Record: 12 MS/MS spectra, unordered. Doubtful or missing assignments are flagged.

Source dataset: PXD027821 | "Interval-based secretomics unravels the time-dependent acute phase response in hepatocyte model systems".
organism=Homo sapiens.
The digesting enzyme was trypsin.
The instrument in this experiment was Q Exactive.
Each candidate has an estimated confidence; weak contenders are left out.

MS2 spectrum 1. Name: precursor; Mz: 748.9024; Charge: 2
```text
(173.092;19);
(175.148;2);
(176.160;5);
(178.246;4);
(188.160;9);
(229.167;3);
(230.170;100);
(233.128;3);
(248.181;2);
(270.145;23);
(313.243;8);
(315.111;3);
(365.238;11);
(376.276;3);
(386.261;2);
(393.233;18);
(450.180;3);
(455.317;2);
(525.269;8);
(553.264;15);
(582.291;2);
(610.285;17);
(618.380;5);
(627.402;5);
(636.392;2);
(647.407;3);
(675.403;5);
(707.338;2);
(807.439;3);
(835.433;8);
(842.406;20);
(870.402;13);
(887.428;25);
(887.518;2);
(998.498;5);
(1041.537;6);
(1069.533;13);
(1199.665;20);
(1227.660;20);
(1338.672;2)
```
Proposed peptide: [TMT6plex]-YC[Carbamidomethyl]GPYK[TMT6plex]PPG (high)
Formula: C64[13C]8H107N13[15N]2O17S
Precursor neutral mass: 1495.790 Da
Peak identities: y2 173.09; whole tag 230.17; y3 270.15; internal C[Carbamidomethyl]GP 315.11; a1 365.24; b1 393.23; a2 525.27; b2 553.26; a3 582.29; b3 610.29; internal PYK[TMT6plex] 618.38; y4 627.40; internal GPYK[TMT6plex] 675.40; b4 707.34; a5 842.41; b5 870.40; y6 887.52; a6 1199.67; b6 1227.66

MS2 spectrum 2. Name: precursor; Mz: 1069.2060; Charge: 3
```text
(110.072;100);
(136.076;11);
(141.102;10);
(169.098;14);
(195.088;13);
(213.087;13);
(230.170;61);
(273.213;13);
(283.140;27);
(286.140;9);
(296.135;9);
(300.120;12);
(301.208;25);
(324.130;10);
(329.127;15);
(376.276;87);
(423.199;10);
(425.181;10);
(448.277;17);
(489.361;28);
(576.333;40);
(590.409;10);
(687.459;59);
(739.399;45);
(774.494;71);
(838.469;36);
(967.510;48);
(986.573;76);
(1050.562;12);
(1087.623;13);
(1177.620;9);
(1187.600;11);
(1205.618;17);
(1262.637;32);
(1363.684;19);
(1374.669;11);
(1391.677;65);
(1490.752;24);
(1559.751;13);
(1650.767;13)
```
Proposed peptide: [TMT6plex]-AFQYVETHGEVC[Carbamidomethyl]PANWTPDSPTIK[TMT6plex] (high)
Formula: C139[13C]8H219N33[15N]2O43S
Precursor neutral mass: 3204.596 Da
Peak identities: immonium H 110.07; immonium Y 136.08; internal PA-CO 141.10; internal PA 169.10; internal HG 195.09; internal PD 213.09; whole tag 230.17; a1 273.21; internal PAN 283.14; internal GEV 286.14; internal THG 296.14; internal PDS 300.12; b1 301.21; internal HGE 324.13; internal C[Carbamidomethyl]PA 329.13; y1 376.28; internal HGEV 423.20; internal ETHG 425.18; b2 448.28; y2 489.36; b3 576.33; y3 590.41; y4 687.46; b4 739.40; y5 774.49; b5 838.47; b6 967.51; y7 986.57; y8 1087.62; a8 1177.62; b8-H2O 1187.60; b8 1205.62; b9 1262.64; a10 1363.68; b10 1391.68; b11 1490.75

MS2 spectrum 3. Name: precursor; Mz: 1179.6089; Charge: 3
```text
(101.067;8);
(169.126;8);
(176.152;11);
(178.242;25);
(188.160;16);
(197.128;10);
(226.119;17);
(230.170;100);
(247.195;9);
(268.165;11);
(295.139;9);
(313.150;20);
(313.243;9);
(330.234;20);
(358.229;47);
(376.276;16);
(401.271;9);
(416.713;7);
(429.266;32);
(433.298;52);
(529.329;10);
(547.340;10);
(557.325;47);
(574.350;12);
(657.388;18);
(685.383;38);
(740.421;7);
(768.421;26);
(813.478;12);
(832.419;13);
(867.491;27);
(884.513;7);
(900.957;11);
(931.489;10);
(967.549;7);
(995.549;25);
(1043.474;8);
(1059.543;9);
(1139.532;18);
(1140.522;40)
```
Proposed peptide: [TMT6plex]-QAQQM[Oxidation]VQPQSPVAVSQSK[TMT6plex]PGC[Carbamidomethyl]YDN[Deamidated]GK[TMT6plex] (very low); else [TMT6plex]-QAQQM[Oxidation]VQPQ[Deamidated]SPVAVSQSK[TMT6plex]PGC[Carbamidomethyl]YDNGK[TMT6plex] (very low); else [TMT6plex]-QAQQM[Oxidation]VQPQSPVAVSQ[Deamidated]SK[TMT6plex]PGC[Carbamidomethyl]YDNGK[TMT6plex] (very low)
The doubt is over which residue is modified.
Precursor neutral mass: 3535.805 Da
Peak identities for the leading candidate: internal PV 197.13; internal QP 226.12; whole tag 230.17; internal PVA 268.17; internal PQS-H2O 295.14; internal PQS 313.15; a1 330.23; b1 358.23; y1 376.28; a2 401.27; b2 429.27; y2 433.30; a3 529.33; b3 557.33; a4 657.39; b4 685.38; b5-CH4SO 768.42; b5 832.42; b6-CH4SO 867.49; b6 931.49; b7-CH4SO 995.55; y7 1043.47; b7 1059.54; y8 1140.52

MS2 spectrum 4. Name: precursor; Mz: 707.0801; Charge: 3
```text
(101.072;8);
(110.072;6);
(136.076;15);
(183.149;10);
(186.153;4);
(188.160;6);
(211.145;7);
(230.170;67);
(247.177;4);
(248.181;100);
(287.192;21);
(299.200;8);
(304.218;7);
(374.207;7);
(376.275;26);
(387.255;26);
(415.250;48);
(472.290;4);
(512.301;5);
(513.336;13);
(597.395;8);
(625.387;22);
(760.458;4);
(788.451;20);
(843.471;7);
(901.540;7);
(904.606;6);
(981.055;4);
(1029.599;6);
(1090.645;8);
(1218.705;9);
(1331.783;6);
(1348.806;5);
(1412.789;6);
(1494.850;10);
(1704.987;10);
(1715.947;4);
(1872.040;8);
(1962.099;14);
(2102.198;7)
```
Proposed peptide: [TMT6plex]-ANPLYTEWILEAIK[TMT6plex] (low)
Precursor neutral mass: 2118.218 Da
Peak identities: immonium Y 136.08; whole tag 230.17; internal PLY 374.21; y1 376.28; a2 387.26; b2 415.25; b3 512.30; a4 597.40; b4 625.39; a5 760.46; b5 788.45; y9 1331.78; b10-H2O 1412.79; y10 1494.85; y12 1704.99

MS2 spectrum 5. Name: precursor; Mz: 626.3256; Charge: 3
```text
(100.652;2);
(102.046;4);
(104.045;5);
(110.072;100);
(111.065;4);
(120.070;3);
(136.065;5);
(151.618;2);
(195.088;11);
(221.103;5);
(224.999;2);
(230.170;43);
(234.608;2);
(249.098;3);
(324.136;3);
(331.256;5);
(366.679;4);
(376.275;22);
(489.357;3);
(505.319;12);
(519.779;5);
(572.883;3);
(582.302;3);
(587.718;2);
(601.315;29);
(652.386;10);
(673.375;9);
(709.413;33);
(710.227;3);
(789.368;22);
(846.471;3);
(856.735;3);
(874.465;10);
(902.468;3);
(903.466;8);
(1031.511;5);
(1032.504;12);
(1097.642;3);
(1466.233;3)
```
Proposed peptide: [TMT6plex]-AGQDMGLEHGFEK[TMT6plex] (high)
Formula: C76[13C]8H131N19[15N]2O25S
Precursor neutral mass: 1875.955 Da
Peak identities: immonium H 110.07; internal HG 195.09; whole tag 230.17; y1 376.28; y2 505.32; b4 601.32; y3 652.39; y4 709.41; b6 789.37; y5 846.47; a7 874.47; b7 902.47; b8 1031.51

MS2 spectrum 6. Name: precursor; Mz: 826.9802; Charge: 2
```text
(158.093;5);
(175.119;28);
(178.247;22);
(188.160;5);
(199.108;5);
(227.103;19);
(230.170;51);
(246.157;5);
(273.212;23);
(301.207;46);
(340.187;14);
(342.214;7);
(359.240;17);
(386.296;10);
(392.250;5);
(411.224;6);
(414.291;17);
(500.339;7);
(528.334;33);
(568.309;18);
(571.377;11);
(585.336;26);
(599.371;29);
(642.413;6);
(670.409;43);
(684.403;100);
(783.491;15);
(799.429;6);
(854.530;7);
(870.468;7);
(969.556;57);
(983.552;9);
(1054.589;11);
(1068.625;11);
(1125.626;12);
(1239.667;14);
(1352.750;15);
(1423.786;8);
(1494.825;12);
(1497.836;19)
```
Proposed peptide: [TMT6plex]-ALNAALADVPELAR (high)
Formula: C70[13C]4H126N19[15N]O22
Precursor neutral mass: 1651.946 Da
Peak identities: y1-NH3 158.09; y1 175.12; internal PE-CO 199.11; internal PE 227.10; whole tag 230.17; y2 246.16; a1 273.21; b1 301.21; internal PEL 340.19; y3-NH3 342.21; y3 359.24; a2 386.30; internal PELA 411.22; b2 414.29; a3 500.34; b3 528.33; y5-NH3 568.31; a4 571.38; y5 585.34; b4 599.37; a5 642.41; b5 670.41; y6 684.40; b6 783.49; y7 799.43; b7 854.53; y8 870.47; b8 969.56; y9 983.55; y10 1054.59; b9 1068.63; y11 1125.63; y12 1239.67; y13 1352.75

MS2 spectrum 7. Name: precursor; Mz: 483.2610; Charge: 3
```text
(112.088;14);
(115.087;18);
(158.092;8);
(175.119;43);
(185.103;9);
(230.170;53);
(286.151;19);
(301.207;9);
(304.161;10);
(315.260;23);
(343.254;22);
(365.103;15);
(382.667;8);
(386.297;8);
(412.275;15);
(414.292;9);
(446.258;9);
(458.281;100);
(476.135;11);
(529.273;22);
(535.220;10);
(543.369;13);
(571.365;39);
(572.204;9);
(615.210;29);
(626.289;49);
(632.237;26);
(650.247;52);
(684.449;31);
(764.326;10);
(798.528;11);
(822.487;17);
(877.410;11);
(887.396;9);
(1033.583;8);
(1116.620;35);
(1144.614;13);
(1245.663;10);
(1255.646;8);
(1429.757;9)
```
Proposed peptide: unknown
Precursor neutral mass: 1446.761 Da

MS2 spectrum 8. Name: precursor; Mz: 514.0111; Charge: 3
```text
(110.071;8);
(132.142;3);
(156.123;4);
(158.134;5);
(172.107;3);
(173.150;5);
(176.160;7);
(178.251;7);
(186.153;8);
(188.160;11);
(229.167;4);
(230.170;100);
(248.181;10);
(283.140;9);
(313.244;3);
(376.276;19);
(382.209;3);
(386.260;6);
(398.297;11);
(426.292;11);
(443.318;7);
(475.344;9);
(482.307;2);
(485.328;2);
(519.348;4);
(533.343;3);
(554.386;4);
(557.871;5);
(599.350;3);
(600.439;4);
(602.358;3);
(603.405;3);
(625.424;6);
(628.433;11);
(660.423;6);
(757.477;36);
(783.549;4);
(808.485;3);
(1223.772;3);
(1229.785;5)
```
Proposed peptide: [TMT6plex]-PVK[TMT6plex]PGQVK[TMT6plex] (high)
Formula: C63[13C]12H129N14[15N]3O16
Precursor neutral mass: 1539.011 Da
Peak identities: whole tag 230.17; internal PGQ 283.14; y1 376.28; internal PGQV 382.21; a2 398.30; b2 426.29; y2 475.34; b6^2 533.34; internal VK[TMT6plex]P 554.39; y6^2 557.87; y3 603.41; y4 660.42; y5 757.48; b3 783.55

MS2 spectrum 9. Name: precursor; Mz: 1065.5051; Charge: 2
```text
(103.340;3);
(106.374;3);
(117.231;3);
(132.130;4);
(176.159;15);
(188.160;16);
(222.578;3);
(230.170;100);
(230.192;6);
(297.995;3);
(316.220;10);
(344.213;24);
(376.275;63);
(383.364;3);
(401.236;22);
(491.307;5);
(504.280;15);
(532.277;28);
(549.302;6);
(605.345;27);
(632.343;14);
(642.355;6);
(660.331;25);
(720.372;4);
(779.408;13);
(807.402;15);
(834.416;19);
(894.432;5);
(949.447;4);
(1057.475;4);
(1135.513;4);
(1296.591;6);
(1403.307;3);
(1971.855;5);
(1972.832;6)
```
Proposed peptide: [TMT6plex]-NGMQFSTWDNDNDK[TMT6plex] (high)
Formula: C85[13C]8H138N22[15N]2O31S
Precursor neutral mass: 2128.996 Da
Peak identities: whole tag 230.17; a1 316.22; b1 344.21; y1 376.28; b2 401.24; y2 491.31; a3 504.28; b3 532.28; y3 605.35; a4 632.34; b4 660.33; y4 720.37; a5 779.41; b5 807.40; y5 834.42; b6 894.43; y6 949.45; y7 1135.51; b9 1296.59

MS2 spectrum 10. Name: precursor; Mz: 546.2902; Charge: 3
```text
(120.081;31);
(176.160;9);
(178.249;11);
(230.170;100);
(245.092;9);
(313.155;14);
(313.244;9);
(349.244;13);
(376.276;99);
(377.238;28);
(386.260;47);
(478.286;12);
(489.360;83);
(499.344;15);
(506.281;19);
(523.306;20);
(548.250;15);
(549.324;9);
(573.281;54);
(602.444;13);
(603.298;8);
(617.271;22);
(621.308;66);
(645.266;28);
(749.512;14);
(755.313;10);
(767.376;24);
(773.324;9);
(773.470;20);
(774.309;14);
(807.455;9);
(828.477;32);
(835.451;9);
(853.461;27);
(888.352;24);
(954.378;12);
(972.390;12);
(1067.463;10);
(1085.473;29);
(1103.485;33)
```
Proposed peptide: [TMT6plex]-FEDENFILK[TMT6plex] and an aluminium ion in place of three protons (+23.958 Da), position not fixed by the fragments (fairly high)
Precursor neutral mass: 1635.849 Da
Peak identities: immonium F 120.08; whole tag 230.17; a1 349.24; y1 376.28; b1 377.24; a2 478.29; y2 489.36; b2 506.28; y3 602.44; b3-H2O 603.30; b3 621.31; y4 749.51; b4 774.31; b5 888.35

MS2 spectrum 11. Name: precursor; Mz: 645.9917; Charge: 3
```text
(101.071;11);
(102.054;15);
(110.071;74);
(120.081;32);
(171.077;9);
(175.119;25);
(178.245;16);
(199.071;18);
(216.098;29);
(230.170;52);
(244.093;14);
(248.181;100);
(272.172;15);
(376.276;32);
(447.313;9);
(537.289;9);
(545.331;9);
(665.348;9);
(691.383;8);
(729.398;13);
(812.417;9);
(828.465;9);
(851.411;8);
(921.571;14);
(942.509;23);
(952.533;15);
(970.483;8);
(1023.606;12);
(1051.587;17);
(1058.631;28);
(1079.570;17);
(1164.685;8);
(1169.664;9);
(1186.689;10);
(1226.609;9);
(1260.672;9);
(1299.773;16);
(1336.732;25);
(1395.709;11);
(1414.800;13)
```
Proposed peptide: [TMT6plex]-AIEEGVNHM[Oxidation]WTVSAF (very low)
Precursor neutral mass: 1934.953 Da
Peak identities: immonium E 102.05; immonium H 110.07; immonium F 120.08; whole tag 230.17; b5 729.40; b6 828.47; b7 942.51; b8 1079.57; b9 1226.61

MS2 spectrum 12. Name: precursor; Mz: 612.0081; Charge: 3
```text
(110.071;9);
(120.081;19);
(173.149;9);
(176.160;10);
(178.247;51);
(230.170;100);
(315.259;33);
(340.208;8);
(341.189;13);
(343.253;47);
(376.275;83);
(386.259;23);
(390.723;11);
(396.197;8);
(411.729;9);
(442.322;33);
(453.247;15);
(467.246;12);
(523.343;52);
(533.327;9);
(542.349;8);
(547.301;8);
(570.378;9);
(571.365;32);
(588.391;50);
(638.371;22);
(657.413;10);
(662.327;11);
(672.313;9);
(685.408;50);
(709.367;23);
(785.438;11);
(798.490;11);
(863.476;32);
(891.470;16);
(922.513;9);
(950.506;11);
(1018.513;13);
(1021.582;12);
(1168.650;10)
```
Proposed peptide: not identified
Precursor neutral mass: 1833.002 Da